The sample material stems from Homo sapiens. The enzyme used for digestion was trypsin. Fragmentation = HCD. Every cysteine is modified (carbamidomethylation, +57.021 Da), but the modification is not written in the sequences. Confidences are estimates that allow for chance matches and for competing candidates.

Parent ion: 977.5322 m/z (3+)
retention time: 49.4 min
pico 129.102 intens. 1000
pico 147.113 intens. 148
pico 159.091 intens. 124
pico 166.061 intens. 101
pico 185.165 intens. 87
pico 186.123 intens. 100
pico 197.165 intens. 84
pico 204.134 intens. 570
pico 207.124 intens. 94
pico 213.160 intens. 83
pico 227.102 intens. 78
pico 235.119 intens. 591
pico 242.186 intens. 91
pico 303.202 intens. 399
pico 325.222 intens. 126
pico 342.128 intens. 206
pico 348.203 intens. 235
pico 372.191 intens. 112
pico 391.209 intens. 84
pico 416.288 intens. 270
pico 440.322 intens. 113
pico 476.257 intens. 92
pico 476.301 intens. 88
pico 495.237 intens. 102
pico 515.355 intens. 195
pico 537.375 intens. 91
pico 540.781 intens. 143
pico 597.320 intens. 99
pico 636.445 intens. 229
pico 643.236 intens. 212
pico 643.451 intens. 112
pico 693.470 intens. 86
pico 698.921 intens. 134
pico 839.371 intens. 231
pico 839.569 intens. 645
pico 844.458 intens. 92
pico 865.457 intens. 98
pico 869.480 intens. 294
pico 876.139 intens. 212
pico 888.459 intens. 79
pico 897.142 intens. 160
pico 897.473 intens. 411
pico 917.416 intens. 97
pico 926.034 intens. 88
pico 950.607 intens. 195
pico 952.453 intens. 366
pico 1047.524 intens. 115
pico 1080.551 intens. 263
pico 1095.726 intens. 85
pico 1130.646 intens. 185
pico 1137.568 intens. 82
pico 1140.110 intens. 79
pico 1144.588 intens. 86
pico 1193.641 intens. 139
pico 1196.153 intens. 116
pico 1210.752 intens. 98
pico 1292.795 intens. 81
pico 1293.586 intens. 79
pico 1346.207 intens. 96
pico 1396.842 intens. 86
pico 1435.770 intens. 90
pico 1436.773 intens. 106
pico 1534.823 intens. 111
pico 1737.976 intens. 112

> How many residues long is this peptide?
Residue count: 25.

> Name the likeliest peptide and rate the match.
IKPHLM[Oxidation]SQELPEDWDKQPVKVLVGK
Posterior probability: 0.99

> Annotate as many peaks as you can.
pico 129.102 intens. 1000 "y1-H2O"
pico 147.113 intens. 148 "y1"
pico 159.091 intens. 124 "imm W"
pico 166.061 intens. 101 "unassigned"
pico 185.165 intens. 87 "internal VL-CO"
pico 186.123 intens. 100 "y2-H2O"
pico 197.165 intens. 84 "unassigned"
pico 204.134 intens. 570 "y2"
pico 207.124 intens. 94 "internal PH-CO"
pico 213.160 intens. 83 "internal VL"
pico 227.102 intens. 78 "internal PE"
pico 235.119 intens. 591 "internal PH"
pico 242.186 intens. 91 "b2"
pico 303.202 intens. 399 "y3"
pico 325.222 intens. 126 "internal PVK"
pico 342.128 intens. 206 "internal PED"
pico 348.203 intens. 235 "internal PHL"
pico 372.191 intens. 112 "internal DKQ"
pico 391.209 intens. 84 "unassigned"
pico 416.288 intens. 270 "y4"
pico 440.322 intens. 113 "internal VKVL"
pico 476.257 intens. 92 "b8²⁺"
pico 476.301 intens. 88 "b4"
pico 495.237 intens. 102 "internal PHLM[Oxidation]"
pico 515.355 intens. 195 "y5"
pico 537.375 intens. 91 "internal PVKVL"
pico 540.781 intens. 143 "b9²⁺"
pico 597.320 intens. 99 "b10²⁺"
pico 636.445 intens. 229 "internal PVKVLV"
pico 643.236 intens. 212 "internal PEDWD"
pico 643.451 intens. 112 "y6"
pico 693.470 intens. 86 "unassigned"
pico 698.921 intens. 134 "y12²⁺"
pico 839.371 intens. 231 "unassigned"
pico 839.569 intens. 645 "y8"
pico 844.458 intens. 92 "unassigned"
pico 865.457 intens. 98 "unassigned"
pico 869.480 intens. 294 "y15²⁺"
pico 876.139 intens. 212 "unassigned"
pico 888.459 intens. 79 "unassigned"
pico 897.142 intens. 160 "y23³⁺"
pico 897.473 intens. 411 "y23³⁺ isotope"
pico 917.416 intens. 97 "unassigned"
pico 926.034 intens. 88 "y16²⁺"
pico 950.607 intens. 195 "y9-NH3"
pico 952.453 intens. 366 "unassigned"
pico 1047.524 intens. 115 "unassigned"
pico 1080.551 intens. 263 "b9"
pico 1095.726 intens. 85 "y10"
pico 1130.646 intens. 185 "unassigned"
pico 1137.568 intens. 82 "unassigned"
pico 1140.110 intens. 79 "unassigned"
pico 1144.588 intens. 86 "b19²⁺"
pico 1193.641 intens. 139 "b10"
pico 1196.153 intens. 116 "unassigned"
pico 1210.752 intens. 98 "y11"
pico 1292.795 intens. 81 "unassigned"
pico 1293.586 intens. 79 "unassigned"
pico 1346.207 intens. 96 "unassigned"
pico 1396.842 intens. 86 "y12"
pico 1435.770 intens. 90 "unassigned"
pico 1436.773 intens. 106 "unassigned"
pico 1534.823 intens. 111 "unassigned"
pico 1737.976 intens. 112 "y15"